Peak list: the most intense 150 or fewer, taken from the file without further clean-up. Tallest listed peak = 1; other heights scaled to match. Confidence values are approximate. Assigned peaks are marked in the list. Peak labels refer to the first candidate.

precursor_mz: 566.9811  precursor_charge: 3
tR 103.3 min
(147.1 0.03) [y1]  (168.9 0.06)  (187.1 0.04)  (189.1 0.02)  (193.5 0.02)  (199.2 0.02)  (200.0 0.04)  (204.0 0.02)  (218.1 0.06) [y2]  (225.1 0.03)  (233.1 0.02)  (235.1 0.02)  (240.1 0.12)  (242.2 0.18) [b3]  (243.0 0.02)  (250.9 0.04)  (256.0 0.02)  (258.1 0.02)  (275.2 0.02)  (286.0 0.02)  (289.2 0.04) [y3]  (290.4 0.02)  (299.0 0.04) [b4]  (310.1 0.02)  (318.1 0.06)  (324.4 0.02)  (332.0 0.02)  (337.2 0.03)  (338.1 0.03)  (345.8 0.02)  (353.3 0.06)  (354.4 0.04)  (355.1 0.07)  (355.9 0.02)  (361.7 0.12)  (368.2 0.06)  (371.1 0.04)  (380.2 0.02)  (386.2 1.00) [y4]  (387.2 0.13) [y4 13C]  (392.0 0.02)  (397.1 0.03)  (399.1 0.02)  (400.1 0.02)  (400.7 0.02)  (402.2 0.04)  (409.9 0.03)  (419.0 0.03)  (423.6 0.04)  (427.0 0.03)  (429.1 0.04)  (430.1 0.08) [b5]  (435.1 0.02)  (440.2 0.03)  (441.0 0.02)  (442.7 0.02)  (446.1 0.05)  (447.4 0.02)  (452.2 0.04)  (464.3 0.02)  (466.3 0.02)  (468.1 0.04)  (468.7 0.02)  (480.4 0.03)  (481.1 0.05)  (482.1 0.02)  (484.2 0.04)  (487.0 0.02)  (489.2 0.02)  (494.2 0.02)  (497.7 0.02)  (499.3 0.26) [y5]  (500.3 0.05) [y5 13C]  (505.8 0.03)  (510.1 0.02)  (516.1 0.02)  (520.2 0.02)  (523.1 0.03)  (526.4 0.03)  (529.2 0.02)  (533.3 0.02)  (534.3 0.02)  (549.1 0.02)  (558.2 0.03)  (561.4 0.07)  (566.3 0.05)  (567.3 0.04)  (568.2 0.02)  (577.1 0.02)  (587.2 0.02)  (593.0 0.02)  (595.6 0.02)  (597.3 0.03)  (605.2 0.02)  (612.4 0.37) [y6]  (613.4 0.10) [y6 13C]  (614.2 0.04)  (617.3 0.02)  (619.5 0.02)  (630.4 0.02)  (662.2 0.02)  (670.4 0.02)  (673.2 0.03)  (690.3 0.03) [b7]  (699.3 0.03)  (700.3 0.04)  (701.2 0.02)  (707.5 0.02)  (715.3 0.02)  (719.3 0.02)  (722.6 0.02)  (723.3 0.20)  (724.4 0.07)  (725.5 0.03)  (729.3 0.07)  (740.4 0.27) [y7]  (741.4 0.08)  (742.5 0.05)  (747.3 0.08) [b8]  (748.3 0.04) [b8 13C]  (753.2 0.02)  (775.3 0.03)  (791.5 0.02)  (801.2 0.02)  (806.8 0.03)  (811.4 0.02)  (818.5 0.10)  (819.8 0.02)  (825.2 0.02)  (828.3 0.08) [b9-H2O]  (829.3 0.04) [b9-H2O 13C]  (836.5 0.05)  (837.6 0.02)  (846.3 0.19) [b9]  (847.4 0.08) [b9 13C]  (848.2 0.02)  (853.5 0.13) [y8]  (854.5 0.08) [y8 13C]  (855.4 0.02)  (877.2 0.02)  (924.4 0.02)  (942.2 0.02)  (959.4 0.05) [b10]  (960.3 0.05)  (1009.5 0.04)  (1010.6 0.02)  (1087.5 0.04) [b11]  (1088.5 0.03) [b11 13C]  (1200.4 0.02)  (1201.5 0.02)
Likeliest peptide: AGLGMMEGVLQLIPAAK, probability 0.99
Modified residues: none
Formula: C75H131N19O21S2
Precursor mass error: +0.4 ppm
Share of listed intensity explained: 46%
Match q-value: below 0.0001
From protein: Uracil phosphoribosyltransferase (upp, D6GS77)
Position in protein: 82-98
Protein's organism: Filifactor alocis
Precursor neutral mass: 1697.921 Da

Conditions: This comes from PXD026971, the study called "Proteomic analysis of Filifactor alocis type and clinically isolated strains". Organism: Filifactor alocis. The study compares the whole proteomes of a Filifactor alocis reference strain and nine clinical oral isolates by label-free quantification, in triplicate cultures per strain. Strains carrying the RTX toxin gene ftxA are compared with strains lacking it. Sample conditions: material: cells; medium: fastidious anaerobe agar; time: 3 days; extract: tryptic digest (PreOmics iST). The digesting enzyme was trypsin. Fragmentation: HCD; instrument: Orbitrap Fusion. Fragment masses are of low resolution, good to about 0.5 m/z.